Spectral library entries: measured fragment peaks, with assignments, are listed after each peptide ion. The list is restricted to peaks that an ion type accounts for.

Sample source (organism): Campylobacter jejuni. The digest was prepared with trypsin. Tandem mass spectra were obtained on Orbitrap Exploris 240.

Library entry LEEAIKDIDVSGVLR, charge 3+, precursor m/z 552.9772
175.119 [0.194] (y1)
187.108 [0.103] (internal VS)
201.087 [0.131] (internal EA)
215.139 [0.577] (a2)
242.186 [0.101] (internal IK)
243.134 [0.533] (b2)
271.177 [0.091] (y2-NH3)
288.202 [0.100] (y2)
330.130 [0.103] (internal EEA)
428.254 [0.081] (internal AIKD)
443.212 [0.174] (b4)
444.293 [0.331] (y4)
472.241 [0.134] (internal KDID)
531.324 [1.000] (y5)
551.315 [0.375] (y10++)
630.393 [0.351] (y6)
643.377 [0.139] (y12++)
698.894 [0.258] (y13-H2O++)
707.900 [0.155] (y13++)
745.420 [0.422] (y7)
772.421 [0.173] (y14++)
799.423 [0.098] (b7)
858.503 [0.267] (y8)
973.526 [0.746] (y9)
1027.533 [0.129] (b9)
1101.627 [0.363] (y10)
Assignment confidence: 95%